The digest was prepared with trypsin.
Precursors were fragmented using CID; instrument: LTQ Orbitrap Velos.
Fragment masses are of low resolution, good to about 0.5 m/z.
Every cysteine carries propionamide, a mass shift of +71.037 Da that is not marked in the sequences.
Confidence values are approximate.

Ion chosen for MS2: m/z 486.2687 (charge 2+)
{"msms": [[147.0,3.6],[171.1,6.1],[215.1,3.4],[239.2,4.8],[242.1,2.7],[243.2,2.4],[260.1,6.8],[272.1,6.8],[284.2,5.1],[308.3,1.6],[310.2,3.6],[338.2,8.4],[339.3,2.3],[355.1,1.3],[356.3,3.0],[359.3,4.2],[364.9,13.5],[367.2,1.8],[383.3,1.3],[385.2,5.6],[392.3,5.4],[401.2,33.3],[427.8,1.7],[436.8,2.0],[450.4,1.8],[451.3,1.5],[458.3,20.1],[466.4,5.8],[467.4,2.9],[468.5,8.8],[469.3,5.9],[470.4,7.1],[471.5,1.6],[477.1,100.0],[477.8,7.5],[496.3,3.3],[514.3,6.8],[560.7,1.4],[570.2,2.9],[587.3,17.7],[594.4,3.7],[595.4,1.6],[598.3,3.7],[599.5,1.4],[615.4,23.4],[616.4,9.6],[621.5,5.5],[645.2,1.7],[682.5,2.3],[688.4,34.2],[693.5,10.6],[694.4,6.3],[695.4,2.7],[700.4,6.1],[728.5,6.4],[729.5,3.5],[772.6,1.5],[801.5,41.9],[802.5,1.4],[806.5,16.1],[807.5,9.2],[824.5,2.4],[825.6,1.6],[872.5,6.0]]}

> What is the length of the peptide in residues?
8 residues in total.

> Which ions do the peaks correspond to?
171.1 is b2; 272.1 is y2; 284.2 is b3; 367.2 is b4-H2O; 385.2 is b4; 401.2 is y6++; 436.8 is y7++; 458.3 is y3; 477.1 is parent-H2O++; 496.3 is b5-H2O; 514.3 is b5; 587.3 is y4; 682.5 is b6-H2O; 688.4 is y5; 700.4 is b6; 801.5 is y6; 802.5 is y6 iso1; 872.5 is y7

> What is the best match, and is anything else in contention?
VALTEWPR
Confidence in the match: 0.99
Close rivals: none

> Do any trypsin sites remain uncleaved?
Zero.

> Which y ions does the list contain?
y2, y3, y4, y5, y6 and y7.